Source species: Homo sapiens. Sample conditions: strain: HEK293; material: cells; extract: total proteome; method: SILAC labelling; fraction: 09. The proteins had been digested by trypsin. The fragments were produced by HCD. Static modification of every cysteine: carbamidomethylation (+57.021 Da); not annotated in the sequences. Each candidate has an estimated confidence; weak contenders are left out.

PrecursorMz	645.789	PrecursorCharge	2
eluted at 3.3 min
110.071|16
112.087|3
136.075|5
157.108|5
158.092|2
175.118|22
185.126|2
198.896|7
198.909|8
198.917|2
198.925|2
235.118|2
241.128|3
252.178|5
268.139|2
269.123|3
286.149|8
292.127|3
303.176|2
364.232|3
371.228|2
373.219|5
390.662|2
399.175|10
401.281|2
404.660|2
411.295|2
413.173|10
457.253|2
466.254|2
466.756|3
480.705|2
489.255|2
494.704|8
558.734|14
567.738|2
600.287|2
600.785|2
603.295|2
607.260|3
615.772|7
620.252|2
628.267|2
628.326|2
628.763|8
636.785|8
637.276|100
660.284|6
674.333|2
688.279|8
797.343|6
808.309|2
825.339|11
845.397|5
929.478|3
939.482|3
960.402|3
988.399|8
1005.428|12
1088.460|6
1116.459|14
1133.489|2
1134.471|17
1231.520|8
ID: RECGNAHYQR
Conf.: 0.99
Formula: C51H79N21O17S
Theoretical neutral mass: 1289.5684 Da
Protein match: Peptidyl-prolyl cis-trans isomerase FKBP8 (FKBP8, Q14318)
Taxon: Homo sapiens
Measured neutral mass: 1289.563 Da
Stretches of unproven order: G4-N5
Assigned peaks:
m/z 110.071: imm(H)
m/z 112.087: imm(R-NH3)
m/z 136.075: imm(Y)
m/z 157.108: y1-H2O
m/z 158.092: y1-NH3
m/z 175.118: y1
m/z 268.139: b2-H2O
m/z 269.123: b2-NH3
m/z 286.149: b2
m/z 292.127: internal YQ
m/z 303.176: y2
m/z 404.660: b7-NH3^2
m/z 413.173: b7^2
m/z 494.704: b8^2
m/z 558.734: b9^2
m/z 567.738: y9^2
m/z 603.295: y4
m/z 636.785: parent-H2O^2
m/z 637.276: parent-NH3^2
m/z 660.284: a6
m/z 674.333: y5
m/z 688.279: b6
m/z 797.343: a7
m/z 808.309: b7-NH3
m/z 825.339: b7
m/z 845.397: y7
m/z 960.402: a8
m/z 988.399: b8
m/z 1005.428: y8
m/z 1088.460: a9
m/z 1116.459: b9
m/z 1134.471: y9